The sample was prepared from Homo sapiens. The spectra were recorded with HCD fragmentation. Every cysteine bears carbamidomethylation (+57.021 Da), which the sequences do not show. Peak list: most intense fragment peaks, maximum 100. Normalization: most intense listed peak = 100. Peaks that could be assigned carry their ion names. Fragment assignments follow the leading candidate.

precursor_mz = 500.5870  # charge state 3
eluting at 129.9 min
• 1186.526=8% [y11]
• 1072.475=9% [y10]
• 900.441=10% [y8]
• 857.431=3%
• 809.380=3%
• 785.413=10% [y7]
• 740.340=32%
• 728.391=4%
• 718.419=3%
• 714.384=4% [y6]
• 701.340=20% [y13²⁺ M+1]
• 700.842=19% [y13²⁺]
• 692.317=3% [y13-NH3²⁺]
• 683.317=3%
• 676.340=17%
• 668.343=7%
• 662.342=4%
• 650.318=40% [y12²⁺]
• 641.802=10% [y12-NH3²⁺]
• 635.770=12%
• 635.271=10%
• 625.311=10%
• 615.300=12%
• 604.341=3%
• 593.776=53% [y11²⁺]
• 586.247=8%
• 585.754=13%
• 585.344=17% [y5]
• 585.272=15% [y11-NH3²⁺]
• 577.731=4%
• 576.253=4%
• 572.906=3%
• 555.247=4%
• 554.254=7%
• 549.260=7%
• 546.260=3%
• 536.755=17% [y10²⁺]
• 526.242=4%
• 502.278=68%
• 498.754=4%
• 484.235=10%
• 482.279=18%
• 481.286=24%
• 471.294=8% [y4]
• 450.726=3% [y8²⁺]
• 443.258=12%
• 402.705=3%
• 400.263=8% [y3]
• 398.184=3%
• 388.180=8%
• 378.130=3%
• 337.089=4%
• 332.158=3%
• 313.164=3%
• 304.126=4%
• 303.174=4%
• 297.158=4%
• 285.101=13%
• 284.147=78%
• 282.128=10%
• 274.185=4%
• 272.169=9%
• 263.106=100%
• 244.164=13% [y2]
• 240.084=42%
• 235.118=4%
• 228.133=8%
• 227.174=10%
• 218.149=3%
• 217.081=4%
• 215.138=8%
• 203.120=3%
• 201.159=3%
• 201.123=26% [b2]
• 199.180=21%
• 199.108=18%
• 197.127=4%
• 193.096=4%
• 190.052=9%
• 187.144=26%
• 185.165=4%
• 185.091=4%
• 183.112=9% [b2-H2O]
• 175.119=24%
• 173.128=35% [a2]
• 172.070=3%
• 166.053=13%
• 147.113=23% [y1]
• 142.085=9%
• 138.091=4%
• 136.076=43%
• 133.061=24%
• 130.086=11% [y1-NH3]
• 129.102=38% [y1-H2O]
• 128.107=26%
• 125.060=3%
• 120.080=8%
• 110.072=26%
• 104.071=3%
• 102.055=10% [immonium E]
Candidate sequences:
  VTINGDDAENARPK 0.99
Modifications: none
Elemental formula: C61H102N20O24
Matched intensity: 31%
Cleavages seen: 12 of 13
Protein: ADP-sugar pyrophosphatase (NUDT5, Q9UKK9)
Neutral mass: 1498.739 Da